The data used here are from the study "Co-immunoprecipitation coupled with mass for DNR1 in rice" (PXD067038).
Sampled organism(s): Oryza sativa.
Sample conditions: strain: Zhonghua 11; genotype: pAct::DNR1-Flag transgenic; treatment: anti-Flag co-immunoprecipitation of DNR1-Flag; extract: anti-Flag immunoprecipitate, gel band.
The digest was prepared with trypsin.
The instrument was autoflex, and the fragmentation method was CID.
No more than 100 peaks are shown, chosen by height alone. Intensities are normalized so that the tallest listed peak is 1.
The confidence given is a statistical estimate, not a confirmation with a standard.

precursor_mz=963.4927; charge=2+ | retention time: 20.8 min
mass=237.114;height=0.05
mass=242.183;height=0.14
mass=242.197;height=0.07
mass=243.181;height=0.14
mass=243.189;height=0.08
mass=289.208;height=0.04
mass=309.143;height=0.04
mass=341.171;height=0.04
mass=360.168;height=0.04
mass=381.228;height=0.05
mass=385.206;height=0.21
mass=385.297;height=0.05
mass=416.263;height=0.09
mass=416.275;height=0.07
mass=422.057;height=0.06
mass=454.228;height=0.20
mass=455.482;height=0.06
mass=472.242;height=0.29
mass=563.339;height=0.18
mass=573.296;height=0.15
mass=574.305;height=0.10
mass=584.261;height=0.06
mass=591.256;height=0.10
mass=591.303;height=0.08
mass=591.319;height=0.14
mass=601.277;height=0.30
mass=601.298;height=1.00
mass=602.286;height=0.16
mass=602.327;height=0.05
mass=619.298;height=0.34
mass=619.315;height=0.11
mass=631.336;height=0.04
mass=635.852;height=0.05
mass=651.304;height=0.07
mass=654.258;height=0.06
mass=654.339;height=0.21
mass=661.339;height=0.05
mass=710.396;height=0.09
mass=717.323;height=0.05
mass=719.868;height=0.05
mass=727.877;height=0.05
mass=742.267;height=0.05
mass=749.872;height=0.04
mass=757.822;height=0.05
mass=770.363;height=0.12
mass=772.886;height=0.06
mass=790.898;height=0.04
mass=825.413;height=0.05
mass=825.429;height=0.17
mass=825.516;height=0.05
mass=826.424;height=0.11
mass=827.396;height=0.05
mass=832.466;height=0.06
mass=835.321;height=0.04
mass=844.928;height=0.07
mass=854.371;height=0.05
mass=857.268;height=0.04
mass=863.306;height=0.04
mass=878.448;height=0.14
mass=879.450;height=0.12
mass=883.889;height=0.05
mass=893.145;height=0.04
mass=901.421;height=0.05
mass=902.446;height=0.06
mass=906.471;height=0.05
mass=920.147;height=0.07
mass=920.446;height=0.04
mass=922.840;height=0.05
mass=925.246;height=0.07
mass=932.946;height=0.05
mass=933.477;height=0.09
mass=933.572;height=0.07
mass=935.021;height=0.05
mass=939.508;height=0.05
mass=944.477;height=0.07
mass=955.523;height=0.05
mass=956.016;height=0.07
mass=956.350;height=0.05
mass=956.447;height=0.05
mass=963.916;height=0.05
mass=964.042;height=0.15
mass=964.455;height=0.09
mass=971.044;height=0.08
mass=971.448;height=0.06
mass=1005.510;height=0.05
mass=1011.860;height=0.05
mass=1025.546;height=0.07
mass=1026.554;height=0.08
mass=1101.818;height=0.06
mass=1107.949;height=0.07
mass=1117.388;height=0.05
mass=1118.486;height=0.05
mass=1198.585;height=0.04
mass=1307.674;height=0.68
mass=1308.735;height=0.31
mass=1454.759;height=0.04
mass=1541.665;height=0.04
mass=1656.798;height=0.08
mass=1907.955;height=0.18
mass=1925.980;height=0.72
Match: (+57.02)-IVDSFPGQSIDFFGALR
Estimated confidence: probable
PTMs: carbamidomethylation on the N-terminus; Monoisotopic mass: 1924.9683 Da; Error: +1.3 ppm; Neutral mass: 1924.971 Da; Order taken from the database: P6-Q8, S9-I10, G14-R17
Ion assignments: b_5-H2O (601.298); precursor (1925.980); y_12 (1307.674); b_4 (472.242); b_3 (385.206); y_12^2 (654.339); b_4-H2O (454.228); y_5 (563.339); y_7 (825.429); y_16^2 (878.448); a_2 (242.183); a_5 (591.319); b_5 (619.315); y_4 (416.263); y_6 (710.396); y_15 (1656.798); y_9 iso1 (1026.554); y_9 (1025.546); b_9-NH3 (971.448); y_13^2 (727.877); b_11-H2O (1198.585); y_13 (1454.759)